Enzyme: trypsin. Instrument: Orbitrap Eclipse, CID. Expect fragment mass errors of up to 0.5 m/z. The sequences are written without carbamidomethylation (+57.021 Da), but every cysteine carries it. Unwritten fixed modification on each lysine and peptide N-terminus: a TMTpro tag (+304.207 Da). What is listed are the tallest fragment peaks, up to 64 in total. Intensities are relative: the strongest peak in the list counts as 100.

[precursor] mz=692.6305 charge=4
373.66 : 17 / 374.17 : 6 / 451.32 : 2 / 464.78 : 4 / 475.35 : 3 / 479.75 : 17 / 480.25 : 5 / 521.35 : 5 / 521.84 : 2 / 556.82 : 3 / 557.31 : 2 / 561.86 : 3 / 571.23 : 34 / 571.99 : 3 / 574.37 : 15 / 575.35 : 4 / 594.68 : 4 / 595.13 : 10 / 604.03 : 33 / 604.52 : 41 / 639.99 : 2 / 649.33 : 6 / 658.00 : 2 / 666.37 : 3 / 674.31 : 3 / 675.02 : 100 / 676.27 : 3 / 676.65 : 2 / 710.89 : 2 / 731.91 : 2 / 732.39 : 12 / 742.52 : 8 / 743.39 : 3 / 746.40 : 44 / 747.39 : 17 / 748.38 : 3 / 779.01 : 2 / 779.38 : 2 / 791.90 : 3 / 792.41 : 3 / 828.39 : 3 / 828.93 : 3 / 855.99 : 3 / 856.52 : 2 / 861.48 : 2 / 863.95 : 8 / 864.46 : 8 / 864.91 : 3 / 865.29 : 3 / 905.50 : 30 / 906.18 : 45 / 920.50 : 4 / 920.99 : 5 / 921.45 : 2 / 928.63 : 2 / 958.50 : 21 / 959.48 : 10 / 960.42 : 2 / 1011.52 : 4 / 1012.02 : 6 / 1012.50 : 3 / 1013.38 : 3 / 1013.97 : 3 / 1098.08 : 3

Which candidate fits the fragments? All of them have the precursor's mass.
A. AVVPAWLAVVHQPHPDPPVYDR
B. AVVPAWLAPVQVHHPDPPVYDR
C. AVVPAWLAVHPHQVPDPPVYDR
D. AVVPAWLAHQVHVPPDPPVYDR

C: AVVPAWLAVHPHQVPDPPVYDR.

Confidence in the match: high
Assignments: [(675.02, "b(10)++ or b(16)+++"), (746.40, "y(6)"), (571.23, "b(13)+++"), (604.03, "b(14)+++"), (905.50, "b(14)++"), (958.50, "y(8)"), (747.39, "y(6) 13C"), (373.66, "y(6)++"), (479.75, "y(8)++"), (574.37, "b(3)"), (732.39, "y(19)+++"), (959.48, "y(8) 13C"), (742.52, "b(5)"), (863.95, "y(15)++"), (649.33, "y(5)"), (920.50, "y(16)++"), (575.35, "b(3) 13C"), (475.35, "b(2)"), (743.39, "b(5) 13C"), (828.39, "y(14)++"), (928.63, "b(6)"), (861.48, "y(7)"), (779.01, "y(13)++")]